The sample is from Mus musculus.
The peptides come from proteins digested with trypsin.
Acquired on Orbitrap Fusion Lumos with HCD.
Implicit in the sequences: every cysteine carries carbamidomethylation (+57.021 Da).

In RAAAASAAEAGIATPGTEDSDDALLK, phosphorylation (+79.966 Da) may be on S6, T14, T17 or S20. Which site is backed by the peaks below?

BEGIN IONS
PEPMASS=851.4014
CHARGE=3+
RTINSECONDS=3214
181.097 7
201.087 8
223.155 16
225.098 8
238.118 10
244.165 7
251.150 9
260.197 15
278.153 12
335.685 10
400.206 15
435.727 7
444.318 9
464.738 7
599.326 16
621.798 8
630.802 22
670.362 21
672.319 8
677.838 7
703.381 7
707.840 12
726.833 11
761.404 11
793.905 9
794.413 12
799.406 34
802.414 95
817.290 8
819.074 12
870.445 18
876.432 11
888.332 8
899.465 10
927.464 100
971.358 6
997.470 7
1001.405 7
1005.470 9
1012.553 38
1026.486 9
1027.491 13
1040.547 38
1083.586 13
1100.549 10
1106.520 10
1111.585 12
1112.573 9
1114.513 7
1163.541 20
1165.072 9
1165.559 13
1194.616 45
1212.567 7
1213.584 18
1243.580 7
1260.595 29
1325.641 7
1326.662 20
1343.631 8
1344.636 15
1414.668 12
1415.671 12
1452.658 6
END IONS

T14, not T17, is consistent with y12++ at 630.802, y11 at 1163.541 and y12 at 1260.595. Compatible with y12++ at 630.802, y11 at 1163.541 and y12 at 1260.595: T14. Not compatible: S20. T14 accounts for b9 at 799.406, b11 at 927.464 and b12 at 1040.547, which S6 cannot do. The modification resides on T14; written in full, RAAAASAAEAGIAT(ph)PGTEDSDDALLK.

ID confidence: 0.99
What each peak is: 201.087 is int. AE, 260.197 is y2, 335.685 is b8++, 400.206 is b9++, 435.727 is b10++, 444.318 is y4, 599.326 is b7, 621.798 is y12-H2O++, 630.802 is y12++, 670.362 is b8, 672.319 is y13-H3PO4++, 707.840 is y14-H3PO4++, 761.404 is y7, 799.406 is b9, 870.445 is b10, 876.432 is y8, 899.465 is a11, 927.464 is b11, 1005.470 is y9, 1012.553 is a12, 1040.547 is b12, 1083.586 is a13, 1106.520 is y10, 1111.585 is b13, 1163.541 is y11, 1194.616 is b14-H3PO4, 1243.580 is y12-NH3, 1260.595 is y12, 1343.631 is y13-H3PO4, 1414.668 is y14-H3PO4, 1415.671 is y14-H3PO4 isotope